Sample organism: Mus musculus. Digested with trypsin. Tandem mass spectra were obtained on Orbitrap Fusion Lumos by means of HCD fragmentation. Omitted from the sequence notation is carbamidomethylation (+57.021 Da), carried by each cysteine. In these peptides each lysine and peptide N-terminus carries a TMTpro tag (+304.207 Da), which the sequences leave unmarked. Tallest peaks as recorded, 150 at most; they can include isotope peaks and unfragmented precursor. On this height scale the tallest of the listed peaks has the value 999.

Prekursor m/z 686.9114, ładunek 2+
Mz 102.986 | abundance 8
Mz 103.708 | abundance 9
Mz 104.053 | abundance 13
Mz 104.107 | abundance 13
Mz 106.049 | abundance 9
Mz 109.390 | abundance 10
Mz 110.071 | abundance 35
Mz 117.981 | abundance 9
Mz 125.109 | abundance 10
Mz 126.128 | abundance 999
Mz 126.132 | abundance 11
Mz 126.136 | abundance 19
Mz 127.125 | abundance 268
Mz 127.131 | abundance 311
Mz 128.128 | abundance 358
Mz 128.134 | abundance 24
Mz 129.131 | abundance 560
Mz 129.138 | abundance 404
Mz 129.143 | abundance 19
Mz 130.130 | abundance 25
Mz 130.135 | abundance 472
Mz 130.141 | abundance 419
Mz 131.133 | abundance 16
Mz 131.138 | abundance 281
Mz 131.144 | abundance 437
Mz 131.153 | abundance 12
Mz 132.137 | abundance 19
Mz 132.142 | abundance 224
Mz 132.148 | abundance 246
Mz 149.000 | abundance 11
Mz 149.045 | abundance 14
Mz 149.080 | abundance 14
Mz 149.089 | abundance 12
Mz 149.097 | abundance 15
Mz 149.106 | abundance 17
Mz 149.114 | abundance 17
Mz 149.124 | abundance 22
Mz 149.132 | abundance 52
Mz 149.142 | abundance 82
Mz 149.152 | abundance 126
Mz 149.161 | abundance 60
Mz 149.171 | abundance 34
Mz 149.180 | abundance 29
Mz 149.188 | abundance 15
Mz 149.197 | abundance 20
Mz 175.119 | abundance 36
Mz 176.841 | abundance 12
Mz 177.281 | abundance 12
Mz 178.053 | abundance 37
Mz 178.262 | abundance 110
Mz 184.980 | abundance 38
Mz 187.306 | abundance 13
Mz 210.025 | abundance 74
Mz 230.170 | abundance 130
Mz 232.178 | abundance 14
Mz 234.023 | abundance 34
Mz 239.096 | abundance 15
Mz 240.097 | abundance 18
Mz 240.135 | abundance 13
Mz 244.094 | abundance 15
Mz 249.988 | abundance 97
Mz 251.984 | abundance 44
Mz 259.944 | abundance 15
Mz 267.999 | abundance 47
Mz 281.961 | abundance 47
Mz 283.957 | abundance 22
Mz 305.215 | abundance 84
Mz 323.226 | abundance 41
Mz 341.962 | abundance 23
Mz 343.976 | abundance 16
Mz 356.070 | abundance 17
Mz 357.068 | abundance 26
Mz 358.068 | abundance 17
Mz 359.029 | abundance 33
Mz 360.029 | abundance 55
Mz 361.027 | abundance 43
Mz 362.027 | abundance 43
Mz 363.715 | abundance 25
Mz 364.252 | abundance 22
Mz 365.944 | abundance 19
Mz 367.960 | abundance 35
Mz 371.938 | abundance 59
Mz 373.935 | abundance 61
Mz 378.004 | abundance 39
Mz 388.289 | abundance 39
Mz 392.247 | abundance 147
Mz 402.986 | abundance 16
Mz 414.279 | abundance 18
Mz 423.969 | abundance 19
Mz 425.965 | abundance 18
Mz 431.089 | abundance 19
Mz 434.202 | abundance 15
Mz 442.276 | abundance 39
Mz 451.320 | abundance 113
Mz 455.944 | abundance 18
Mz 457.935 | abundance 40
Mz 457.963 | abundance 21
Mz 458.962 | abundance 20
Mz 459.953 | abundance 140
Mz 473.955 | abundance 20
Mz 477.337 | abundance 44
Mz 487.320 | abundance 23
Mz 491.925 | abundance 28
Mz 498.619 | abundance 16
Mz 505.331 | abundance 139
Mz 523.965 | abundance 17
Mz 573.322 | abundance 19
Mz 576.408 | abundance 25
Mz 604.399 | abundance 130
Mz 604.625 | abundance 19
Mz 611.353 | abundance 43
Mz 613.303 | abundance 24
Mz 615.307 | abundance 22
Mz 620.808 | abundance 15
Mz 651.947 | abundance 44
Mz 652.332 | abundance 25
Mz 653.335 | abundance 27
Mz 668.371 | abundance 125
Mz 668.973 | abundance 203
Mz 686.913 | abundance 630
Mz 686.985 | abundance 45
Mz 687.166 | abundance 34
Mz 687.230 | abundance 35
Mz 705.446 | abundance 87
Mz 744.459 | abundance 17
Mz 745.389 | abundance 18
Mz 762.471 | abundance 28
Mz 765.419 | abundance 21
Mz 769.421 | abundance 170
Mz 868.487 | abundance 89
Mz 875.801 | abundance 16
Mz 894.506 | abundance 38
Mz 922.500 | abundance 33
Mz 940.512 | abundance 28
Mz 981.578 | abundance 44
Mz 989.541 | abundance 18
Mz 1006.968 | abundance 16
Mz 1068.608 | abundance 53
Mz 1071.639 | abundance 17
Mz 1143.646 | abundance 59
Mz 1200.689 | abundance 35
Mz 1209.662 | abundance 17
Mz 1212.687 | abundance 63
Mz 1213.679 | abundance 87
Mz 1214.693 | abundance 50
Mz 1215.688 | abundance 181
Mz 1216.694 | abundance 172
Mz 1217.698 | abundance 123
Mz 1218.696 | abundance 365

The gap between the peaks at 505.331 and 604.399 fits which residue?
Peak-to-peak difference 99.068; matches valine (V), residue mass 99.068.

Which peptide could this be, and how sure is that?
SIVTGCK
Probability correct: 99%

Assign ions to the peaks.
126.128 = reporter ion; 126.132 = reporter ion; 126.136 = reporter ion; 127.125 = reporter ion; 127.131 = reporter ion; 128.128 = reporter ion; 128.134 = reporter ion; 129.131 = reporter ion; 129.138 = reporter ion; 129.143 = reporter ion; 130.130 = reporter ion; 130.135 = reporter ion; 130.141 = reporter ion; 131.133 = reporter ion; 131.138 = reporter ion; 131.144 = reporter ion; 132.137 = reporter ion; 132.142 = reporter ion; 132.148 = reporter ion; 305.215 = intact tag; 364.252 = a(1); 392.247 = b(1); 451.320 = y(1); 477.337 = a(2); 487.320 = b(2)-H2O; 505.331 = b(2); 576.408 = a(3); 604.399 = b(3); 611.353 = y(2); 668.371 = y(3); 686.913 = precursor++; 705.446 = b(4); 744.459 = b(5)-H2O; 762.471 = b(5); 769.421 = y(4); 868.487 = y(5); 894.506 = a(6); 922.500 = b(6); 981.578 = y(6)

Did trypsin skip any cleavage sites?
Count: 0.